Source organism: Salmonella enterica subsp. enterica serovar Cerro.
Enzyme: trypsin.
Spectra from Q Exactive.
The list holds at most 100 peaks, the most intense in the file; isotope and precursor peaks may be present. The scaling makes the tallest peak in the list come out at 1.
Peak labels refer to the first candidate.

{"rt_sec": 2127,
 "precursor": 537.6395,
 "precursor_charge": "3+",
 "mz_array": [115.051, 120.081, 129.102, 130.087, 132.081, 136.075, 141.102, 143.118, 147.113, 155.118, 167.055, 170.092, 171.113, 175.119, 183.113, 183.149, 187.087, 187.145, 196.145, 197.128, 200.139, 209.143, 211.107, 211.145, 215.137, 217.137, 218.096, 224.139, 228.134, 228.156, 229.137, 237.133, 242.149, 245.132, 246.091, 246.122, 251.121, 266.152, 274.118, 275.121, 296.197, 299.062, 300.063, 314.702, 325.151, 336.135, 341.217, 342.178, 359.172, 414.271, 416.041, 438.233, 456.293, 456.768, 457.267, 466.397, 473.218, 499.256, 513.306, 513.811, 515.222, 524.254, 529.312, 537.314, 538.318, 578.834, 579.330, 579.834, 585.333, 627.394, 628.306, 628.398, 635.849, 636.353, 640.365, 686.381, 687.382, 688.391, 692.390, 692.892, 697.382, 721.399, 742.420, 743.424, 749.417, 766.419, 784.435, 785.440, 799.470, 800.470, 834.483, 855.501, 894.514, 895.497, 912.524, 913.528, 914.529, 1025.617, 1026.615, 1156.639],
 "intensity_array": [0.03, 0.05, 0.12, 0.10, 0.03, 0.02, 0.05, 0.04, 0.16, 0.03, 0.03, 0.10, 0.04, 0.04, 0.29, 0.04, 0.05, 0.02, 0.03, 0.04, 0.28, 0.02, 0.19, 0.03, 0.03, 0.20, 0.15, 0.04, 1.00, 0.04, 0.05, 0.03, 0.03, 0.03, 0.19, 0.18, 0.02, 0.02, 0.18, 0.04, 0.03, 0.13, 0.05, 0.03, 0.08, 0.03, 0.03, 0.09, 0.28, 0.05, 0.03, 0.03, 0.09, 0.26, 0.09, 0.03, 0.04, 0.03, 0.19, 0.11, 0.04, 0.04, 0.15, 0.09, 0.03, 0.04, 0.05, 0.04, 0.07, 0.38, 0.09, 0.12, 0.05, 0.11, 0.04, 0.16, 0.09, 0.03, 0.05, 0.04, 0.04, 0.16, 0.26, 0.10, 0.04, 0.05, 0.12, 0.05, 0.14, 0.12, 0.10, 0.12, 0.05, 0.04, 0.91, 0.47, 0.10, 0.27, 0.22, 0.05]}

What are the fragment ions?
129.102,y1-H2O
130.087,y1-NH3
143.118,int(IG-CO)
147.113,y1
171.113,int(IG)
200.139,a2
211.107,b2-NH3
217.137,int(MI-CO)
218.096,int(NM-CO)
228.134,b2
229.137,b2 isotope
245.132,int(MI)
246.091,int(NM)
341.217,b3
342.178,int(NLN)
359.172,int(LNM)
414.271,y4
438.233,b4-NH3
456.768,y9(2+)
457.267,y9(2+) isotope
473.218,int(NLNM)
513.306,y10(2+)
513.811,y10(2+) isotope
578.834,y11(2+)
579.330,y11(2+) isotope
579.834,y11(2+) 2nd isotope
627.394,y6
628.398,y6 isotope
635.849,y12(2+)
692.390,y13(2+)
692.892,y13(2+) isotope
742.420,y7
743.424,y7 isotope
749.417,y14(2+)
855.501,y8
894.514,y9-H2O
895.497,y9-NH3
912.524,y9
913.528,y9 isotope
914.529,y9 2nd isotope
1025.617,y10
1026.615,y10 isotope
1156.639,y11

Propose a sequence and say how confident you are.
INLNMIGLDGRPAVK
ID confidence: 99%